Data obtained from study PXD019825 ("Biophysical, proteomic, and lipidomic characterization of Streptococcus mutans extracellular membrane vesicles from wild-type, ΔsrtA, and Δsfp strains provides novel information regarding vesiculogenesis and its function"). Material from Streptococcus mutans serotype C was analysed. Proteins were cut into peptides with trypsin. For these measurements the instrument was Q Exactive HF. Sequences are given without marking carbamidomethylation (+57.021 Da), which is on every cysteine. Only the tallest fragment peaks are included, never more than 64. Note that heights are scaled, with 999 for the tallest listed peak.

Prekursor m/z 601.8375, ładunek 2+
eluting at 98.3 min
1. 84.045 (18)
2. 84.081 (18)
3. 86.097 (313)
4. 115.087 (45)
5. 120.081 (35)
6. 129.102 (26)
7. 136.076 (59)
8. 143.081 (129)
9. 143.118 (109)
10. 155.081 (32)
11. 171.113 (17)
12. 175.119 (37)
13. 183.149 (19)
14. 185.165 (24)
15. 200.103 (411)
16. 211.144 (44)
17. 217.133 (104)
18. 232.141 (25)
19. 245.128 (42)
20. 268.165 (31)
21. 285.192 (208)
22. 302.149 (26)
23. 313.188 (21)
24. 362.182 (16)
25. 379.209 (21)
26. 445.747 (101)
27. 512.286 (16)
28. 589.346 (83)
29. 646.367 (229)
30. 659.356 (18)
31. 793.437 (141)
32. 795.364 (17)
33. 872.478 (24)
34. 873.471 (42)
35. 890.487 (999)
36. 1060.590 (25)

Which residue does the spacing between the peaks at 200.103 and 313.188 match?
Peak-to-peak difference 113.085; matches leucine or isoleucine (L/I), residue mass 113.084.

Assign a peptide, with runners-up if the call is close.
AAGLPFGPLFGR
P(correct): 99%

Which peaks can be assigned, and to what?
86.10 [Imm-L/I], 115.09 [a2], 120.08 [Imm-F], 143.08 [b2], 143.12 [internal GL-CO], 155.08 [internal GP], 171.11 [internal GL], 175.12 [y1], 183.15 [internal LP-CO], 200.10 [b3], 211.14 [internal LP], 217.13 [internal PF-CO], 232.14 [y2], 245.13 [internal PF], 268.17 [internal GLP], 285.19 [a4], 302.15 [internal PFG], 313.19 [b4], 362.18 [y3-NH3], 379.21 [y3], 445.75 [y8(2+)], 512.29 [internal PFGPL], 589.35 [y5], 646.37 [y6], 659.36 [internal PFGPLF], 793.44 [y7], 890.49 [y8], 1060.59 [y10]